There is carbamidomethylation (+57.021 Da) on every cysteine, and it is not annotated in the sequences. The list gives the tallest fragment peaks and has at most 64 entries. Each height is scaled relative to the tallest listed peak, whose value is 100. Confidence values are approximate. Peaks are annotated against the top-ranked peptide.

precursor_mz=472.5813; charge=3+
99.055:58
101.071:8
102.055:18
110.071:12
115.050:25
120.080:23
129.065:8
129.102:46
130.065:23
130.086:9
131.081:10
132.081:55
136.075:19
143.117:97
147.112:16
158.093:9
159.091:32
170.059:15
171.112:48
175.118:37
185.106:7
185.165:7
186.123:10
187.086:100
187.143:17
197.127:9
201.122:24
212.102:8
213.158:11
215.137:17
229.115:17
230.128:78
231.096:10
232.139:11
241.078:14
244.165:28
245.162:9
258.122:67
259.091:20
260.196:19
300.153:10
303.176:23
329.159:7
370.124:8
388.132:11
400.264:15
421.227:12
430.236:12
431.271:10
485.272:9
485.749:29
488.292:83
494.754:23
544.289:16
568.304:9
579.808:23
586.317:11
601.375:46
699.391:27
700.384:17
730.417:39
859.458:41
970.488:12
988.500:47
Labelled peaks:
175.118 y1 +R
232.139 y2 +G
303.176 y3 +A
431.271 y4 +K
488.292 y5 +G
601.375 y6 +I
730.417 y7 +E
859.458 y8 +E
430.236 y8^2
988.500 y9 +E
494.754 y9^2
544.289 y10^2 +V
579.808 y11^2 +A
258.122 b2 +AW
329.159 b3 +A
158.093 y1-NH3
421.227 y8-H2O^2
970.488 y9-H2O
485.749 y9-H2O^2
230.128 a2
101.071 int. AG-CO
129.065 int. AG
143.117 int. AV-CO
171.112 int. AV
186.123 int. GK
201.122 int. VE-CO
229.115 int. VE
231.096 int. EE-CO
241.078 int. EE-H2O
259.091 int. EE
300.153 int. AVE
370.124 int. EEE-H2O
388.132 int. EEE
102.055 Imm-E
159.091 Imm-W
Best hit: AWAVEEEIGKAGR - 0.99
Modified residues: none; Formula: C62H98N18O20; Precursor error: +1.1 ppm; Share of listed intensity explained: 60%; Neutral mass: 1414.722 Da; Order taken from the database: A1-W2

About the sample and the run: Taxonomy: Phaeodactylum tricornutum. Sample conditions: material: cells. The protease here was trypsin. The data come from Q Exactive Plus.